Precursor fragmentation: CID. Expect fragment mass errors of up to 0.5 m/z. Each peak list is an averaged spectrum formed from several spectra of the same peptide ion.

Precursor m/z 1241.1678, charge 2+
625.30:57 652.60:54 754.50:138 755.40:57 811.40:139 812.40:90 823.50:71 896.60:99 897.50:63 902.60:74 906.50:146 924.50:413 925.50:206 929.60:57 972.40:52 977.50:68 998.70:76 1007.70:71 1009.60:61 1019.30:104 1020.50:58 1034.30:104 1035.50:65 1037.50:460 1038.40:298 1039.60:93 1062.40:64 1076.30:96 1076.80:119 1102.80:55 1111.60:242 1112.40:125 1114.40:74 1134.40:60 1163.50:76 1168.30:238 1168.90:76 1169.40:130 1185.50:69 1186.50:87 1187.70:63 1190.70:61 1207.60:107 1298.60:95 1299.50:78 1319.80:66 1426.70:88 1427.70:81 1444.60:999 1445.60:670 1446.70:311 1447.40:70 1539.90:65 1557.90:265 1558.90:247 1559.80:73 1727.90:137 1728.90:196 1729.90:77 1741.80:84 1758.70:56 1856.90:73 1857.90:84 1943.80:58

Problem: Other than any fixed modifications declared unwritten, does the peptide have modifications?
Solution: Yes, it has carbamidomethylation on C3.

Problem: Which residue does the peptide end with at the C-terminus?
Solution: Lysine (K)

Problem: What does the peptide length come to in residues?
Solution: 23 amino acid residues.

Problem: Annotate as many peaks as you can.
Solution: y6 652.60, y10 1034.30, y11 1163.50, y14 1444.60, y15 1557.90, y17 1727.90, y18 1856.90, y22(2+) 1190.70, b5 625.30, b6 754.50, b7 811.40, b8 924.50, b9 1037.50, b16 1758.70, b20(2+) 1076.30, b21(2+) 1111.60, b22(2+) 1168.30, y14-H2O 1426.70, y15-H2O 1539.90, b8-H2O 906.50, a8 896.60, a9 1009.60, b6 isotope 755.40, b7 isotope 812.40, b8 isotope 925.50, y10 isotope 1035.50, b9 isotope 1038.40, y14-H2O isotope 1427.70, y14 isotope 1445.60, y15 isotope 1558.90, y18 isotope 1857.90

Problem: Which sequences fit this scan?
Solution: TLC[Carbamidomethyl]LHEGIIPALESSHALAHALK (confidence 0.99)

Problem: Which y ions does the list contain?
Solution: y6, y10, y11, y14, y15, y17, y18 and y22.

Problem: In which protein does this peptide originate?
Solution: Tryptophan synthase beta chain (trpB, P0A879), residues 338 to 360.